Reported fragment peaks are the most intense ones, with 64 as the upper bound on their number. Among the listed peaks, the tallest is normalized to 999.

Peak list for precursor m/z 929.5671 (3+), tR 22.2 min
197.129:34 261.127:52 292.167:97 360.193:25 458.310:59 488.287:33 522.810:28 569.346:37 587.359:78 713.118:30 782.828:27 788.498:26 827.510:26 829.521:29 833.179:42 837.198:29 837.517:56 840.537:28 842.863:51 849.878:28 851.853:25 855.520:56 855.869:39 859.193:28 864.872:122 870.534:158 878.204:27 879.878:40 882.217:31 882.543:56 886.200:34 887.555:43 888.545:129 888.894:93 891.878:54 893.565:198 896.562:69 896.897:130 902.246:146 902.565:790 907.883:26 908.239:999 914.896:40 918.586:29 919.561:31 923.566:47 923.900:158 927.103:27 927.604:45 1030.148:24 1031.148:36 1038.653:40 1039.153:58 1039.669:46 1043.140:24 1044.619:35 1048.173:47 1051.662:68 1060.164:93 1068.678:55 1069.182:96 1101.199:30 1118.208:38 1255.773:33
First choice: IM(+15.99)YKVPLIRKKSLRRTLSERGLL, probability 90%
PTMs: oxidation on M2
Formula: C125H224N38O31S
Mass error: -1.6 ppm
Share of listed intensity explained: 38%
Backbone bonds with an ion: 7 of 22
Observed mass: 2785.679 Da
Ions assigned: 458.31: y4 | 587.36: y5 | 1044.62: y9 | 522.81: y9++ | 1068.68: y18++ | 1118.21: y19++ | 842.86: y21+++ | 891.88: y22+++ | 261.13: b2 | 569.35: y5-H2O | 1060.16: y18-NH3++ | 197.13: b2-CH4SO | 360.19: b3-CH4SO | 488.29: b4-CH4SO | 908.24: p-CH4SO+++ | 923.57: p-H2O+++ | 923.90: p-NH3+++ | 1069.18: y18++ iso1

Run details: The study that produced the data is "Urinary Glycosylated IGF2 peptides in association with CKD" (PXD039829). Species sampled: Homo sapiens. Experimental condition: material: urine; method: CE-MS/MS, Orbitrap Velos, positive mode, HCD. The peptides were measured without protease digestion.